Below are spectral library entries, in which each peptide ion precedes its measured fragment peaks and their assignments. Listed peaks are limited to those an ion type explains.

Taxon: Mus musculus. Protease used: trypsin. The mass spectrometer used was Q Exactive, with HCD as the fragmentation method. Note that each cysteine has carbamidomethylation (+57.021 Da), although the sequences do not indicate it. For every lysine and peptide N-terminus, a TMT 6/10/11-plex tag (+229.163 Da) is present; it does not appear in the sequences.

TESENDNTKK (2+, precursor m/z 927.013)
230.171/1000 intact tag
331.219/268 b1
376.276/395 y1
460.261/367 b2
676.336/224 b4
733.534/112 y2
905.409/432 b6
918.007/96 precursor-H2O++
918.504/324 precursor-NH3++
948.622/499 y4
Confidence in the match: 0.99